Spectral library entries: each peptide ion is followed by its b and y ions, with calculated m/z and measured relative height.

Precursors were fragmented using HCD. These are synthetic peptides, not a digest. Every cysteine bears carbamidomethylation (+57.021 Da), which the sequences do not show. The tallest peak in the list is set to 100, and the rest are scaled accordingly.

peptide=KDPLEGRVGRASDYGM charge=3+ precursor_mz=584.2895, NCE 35
(150.058 19%) [y1] | (207.080 3%) [y2] | (244.129 6%) [b2] | (341.182 1%) [b3] | (649.301 5%) [y12(2+)] | (691.363 4%) [b13(2+)] |
(705.843 6%) [y13(2+)] | (754.370 100%) [y14(2+)] | (801.405 1%) [b15(2+)] | (811.883 11%) [y15(2+)] | (955.430 2%) [y9]

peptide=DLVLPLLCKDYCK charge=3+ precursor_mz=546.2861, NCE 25
(147.113 1%) [y1] | (229.118 42%) [b2] | (307.143 1%) [y2] | (328.187 16%) [b3] | (437.183 1%) [y6(2+)] | (441.271 2%) [b4] |
(470.207 3%) [y3] | (493.725 1%) [y7(2+)] | (550.267 2%) [y8(2+)] | (585.234 1%) [y4] | (598.794 100%) [y9(2+)] | (655.336 79%) [y10(2+)] |
(704.870 96%) [y11(2+)] | (713.329 1%) [y5] | (761.412 1%) [y12(2+)] | (873.359 3%) [y6] | (986.443 2%) [y7] | (1099.527 1%) [y8] |
(1196.580 4%) [y9]

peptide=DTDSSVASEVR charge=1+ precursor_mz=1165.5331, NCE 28
(175.119 22%) [y1] | (274.187 34%) [y2] | (403.230 1%) [y3] | (419.141 3%) [b4] | (490.262 4%) [y4] | (506.173 3%) [b5] |
(561.299 4%) [y5] | (605.241 3%) [b6] | (660.367 3%) [y6] | (676.278 6%) [b7] | (747.400 4%) [y7] | (763.310 2%) [b8] |
(834.432 100%) [y8] | (892.353 3%) [b9] | (949.458 4%) [y9] | (991.421 3%) [b10] | (1050.506 70%) [y10]

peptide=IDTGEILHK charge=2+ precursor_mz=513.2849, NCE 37
(147.113 14%) [y1] | (229.118 64%) [b2] | (284.172 100%) [y2] | (330.166 3%) [b3] | (348.706 5%) [y6(2+)] | (387.187 1%) [b4] |
(397.256 38%) [y3] | (399.229 12%) [y7(2+)] | (456.743 3%) [y8(2+)] | (510.340 21%) [y4] | (516.230 15%) [b5] | (629.314 7%) [b6] |
(639.382 9%) [y5] | (696.404 35%) [y6] | (797.452 51%) [y7] | (879.457 1%) [b8] | (912.479 49%) [y8]

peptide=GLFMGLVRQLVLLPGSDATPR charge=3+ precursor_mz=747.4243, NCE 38
(171.113 4%) [b2] | (175.119 2%) [y1] | (272.172 8%) [y2] | (318.181 11%) [b3] | (373.219 3%) [y3] | (400.698 25%) [y8(2+)] |
(437.752 1%) [b8(2+)] | (444.257 24%) [y4] | (449.222 2%) [b4] | (457.241 1%) [y9(2+)] | (501.781 6%) [b9(2+)] | (506.243 1%) [b5] |
(558.323 5%) [b10(2+)] | (559.283 3%) [y5] | (607.858 1%) [b11(2+)] | (619.327 2%) [b6] | (646.315 7%) [y6] | (703.337 20%) [y7] |
(718.396 1%) [b7] | (761.939 1%) [y14(2+)] | (800.390 100%) [y8] | (811.473 1%) [y15(2+)] | (868.015 1%) [y16(2+)] | (874.497 4%) [b8] |
(896.526 6%) [y17(2+)] | (913.474 8%) [y9] | (962.046 4%) [y18(2+)] | (1002.555 8%) [b9] | (1026.558 9%) [y10] | (1035.580 2%) [y19(2+)] |
(1115.639 10%) [b10] | (1125.626 2%) [y11] | (1214.708 12%) [b11] | (1238.710 1%) [y12] | (1327.792 11%) [b12] | (1440.876 5%) [b13]

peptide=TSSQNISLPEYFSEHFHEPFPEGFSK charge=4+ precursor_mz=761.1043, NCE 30
(147.113 8%) [y1] | (189.087 25%) [b2] | (234.145 17%) [y2] | (332.669 9%) [y6(2+)] | (381.213 3%) [y3] | (404.178 4%) [b4] |
(438.235 26%) [y4] | (454.729 6%) [y8(2+)] | (518.221 25%) [b5] | (567.277 5%) [y5] | (631.305 21%) [b6] | (664.330 87%) [y6] |
(718.337 16%) [b7] | (729.844 13%) [y12(2+)] | (737.665 81%) [y18(3+)] | (775.360 5%) [y19(3+)] | (794.365 4%) [y13(2+)] | (811.398 4%) [y7] |
(831.421 10%) [b8] | (837.881 28%) [y14(2+)] | (908.451 90%) [y8] | (911.415 40%) [y15(2+)] | (992.947 69%) [y16(2+)] | (1037.494 23%) [y9] |
(1057.468 25%) [y17(2+)] | (1105.995 100%) [y18(2+)] | (1162.537 4%) [y19(2+)] | (1174.553 22%) [y10] | (1206.053 17%) [y20(2+)] | (1321.621 11%) [y11]